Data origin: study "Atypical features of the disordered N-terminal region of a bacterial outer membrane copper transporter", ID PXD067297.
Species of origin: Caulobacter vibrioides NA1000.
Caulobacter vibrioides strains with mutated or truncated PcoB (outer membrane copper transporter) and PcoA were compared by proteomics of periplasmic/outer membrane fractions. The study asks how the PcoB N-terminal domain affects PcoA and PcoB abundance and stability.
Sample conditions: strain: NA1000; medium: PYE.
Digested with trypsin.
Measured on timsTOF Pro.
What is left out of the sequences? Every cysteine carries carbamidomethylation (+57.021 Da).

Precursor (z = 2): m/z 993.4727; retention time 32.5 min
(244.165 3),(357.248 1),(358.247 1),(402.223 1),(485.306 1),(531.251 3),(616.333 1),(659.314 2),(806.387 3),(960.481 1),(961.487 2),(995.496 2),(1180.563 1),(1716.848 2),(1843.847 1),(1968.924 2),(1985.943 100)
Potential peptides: {"AAMKEQFGYTNEMQIPK": "90%"}
Formula: C87H136N22O27S2
Monoisotopic mass: 1984.9387 Da
Matched intensity: 94%
Cleavages seen: 9 of 16
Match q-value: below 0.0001
Source protein: Large ribosomal subunit protein uL5 (rplE, B8H4E6)
Order not fixed by the main ion series: M3-K4, G8-Y9, T10-M13, P16-K17
Assignments: y2 244.165, y3 357.248, y4 485.306, y8 960.481, y10 1180.563, y15 1843.847, b4 402.223, b5 531.251, b6 659.314, b7 806.387, prec 1985.943, y8 isotope 961.487